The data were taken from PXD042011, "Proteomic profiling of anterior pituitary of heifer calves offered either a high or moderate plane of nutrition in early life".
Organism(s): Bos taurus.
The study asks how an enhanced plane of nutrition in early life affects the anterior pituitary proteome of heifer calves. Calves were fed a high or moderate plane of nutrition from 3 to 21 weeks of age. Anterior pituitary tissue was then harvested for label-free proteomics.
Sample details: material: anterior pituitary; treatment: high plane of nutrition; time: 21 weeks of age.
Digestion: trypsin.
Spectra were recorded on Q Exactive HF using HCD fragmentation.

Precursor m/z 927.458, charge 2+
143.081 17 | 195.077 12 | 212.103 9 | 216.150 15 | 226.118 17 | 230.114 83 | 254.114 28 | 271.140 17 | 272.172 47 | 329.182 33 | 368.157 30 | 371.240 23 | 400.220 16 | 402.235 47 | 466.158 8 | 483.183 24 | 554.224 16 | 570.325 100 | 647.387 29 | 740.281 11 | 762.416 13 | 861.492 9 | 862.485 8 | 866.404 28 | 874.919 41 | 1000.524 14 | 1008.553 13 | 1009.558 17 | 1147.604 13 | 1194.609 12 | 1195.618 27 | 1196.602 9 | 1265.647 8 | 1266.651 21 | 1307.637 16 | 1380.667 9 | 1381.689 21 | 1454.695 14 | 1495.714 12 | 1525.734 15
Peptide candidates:
- TQVAFC(+57.02)FSETIPAPTGK (prob. 99%)
Intensity explained: 40%; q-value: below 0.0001; Order not shown by the fragments: T1-Q2, S8-I11, P12-A13, P14-K17
Assignments:
- 402.24: y4
- 570.33: y6
- 1000.52: y10
- 1147.60: y11
- 1307.64: y12
- 1454.70: y13
- 1525.73: y14
- 230.11: b2
- 329.18: b3
- 400.22: b4
- 212.10: b2-H2O